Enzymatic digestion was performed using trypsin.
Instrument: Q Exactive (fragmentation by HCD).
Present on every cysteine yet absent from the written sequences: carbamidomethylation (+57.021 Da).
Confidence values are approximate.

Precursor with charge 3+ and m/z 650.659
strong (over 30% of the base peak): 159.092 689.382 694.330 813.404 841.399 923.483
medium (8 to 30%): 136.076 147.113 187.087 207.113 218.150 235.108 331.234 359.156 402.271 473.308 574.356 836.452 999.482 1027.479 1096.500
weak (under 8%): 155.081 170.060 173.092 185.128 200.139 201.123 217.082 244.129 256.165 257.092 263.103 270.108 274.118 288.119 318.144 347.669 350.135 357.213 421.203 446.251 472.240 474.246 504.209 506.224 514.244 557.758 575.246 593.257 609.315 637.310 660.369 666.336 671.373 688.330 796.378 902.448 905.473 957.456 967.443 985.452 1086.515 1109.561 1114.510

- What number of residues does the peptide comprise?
  17 residues.

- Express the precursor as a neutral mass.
  The m/z less the proton mass (1.00728), all multiplied by 3, is 1948.955 Da.

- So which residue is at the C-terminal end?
  K, lysine.

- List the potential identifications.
  RPGYYGFWSFDTAALAK
Confidence: near certain, 99%

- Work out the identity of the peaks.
  147.113 is y1 | 218.150 is y2 | 331.234 is y3 | 402.271 is y4 | 473.308 is y5 | 574.356 is y6 | 689.382 is y7 | 836.452 is y8 | 923.483 is y9 | 1109.561 is y10 | 474.246 is b4 | 637.310 is b5 | 694.330 is b6 | 347.669 is b6++ | 841.399 is b7 | 421.203 is b7++ | 1027.479 is b8 | 514.244 is b8++ | 1114.510 is b9 | 557.758 is b9++ | 200.139 is y2-H2O | 201.123 is y2-NH3 | 671.373 is y7-H2O | 905.473 is y9-H2O | 1096.500 is b9-H2O | 446.251 is a4 | 609.315 is a5 | 666.336 is a6 | 813.404 is a7 | 999.482 is a8 | 1086.515 is a9 | 155.081 is int(PG) | 173.092 is int(TA) | 185.128 is int(AL) | 207.113 is int(SF-CO) | 217.082 is int(DT) | 235.108 is int(SF) | 244.129 is int(TAA) | 256.165 is int(AAL) | 263.103 is int(FD) | 270.108 is int(DTA-H2O) | 274.118 is int(WS) | 288.119 is int(DTA) | 318.144 is int(PGY) | 350.135 is int(SFD) | 357.213 is int(TAAL) | 359.156 is int(DTAA) | 136.076 is imm. Y | 159.092 is imm. W

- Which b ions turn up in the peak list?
  b4, b5, b6, b7, b8 and b9.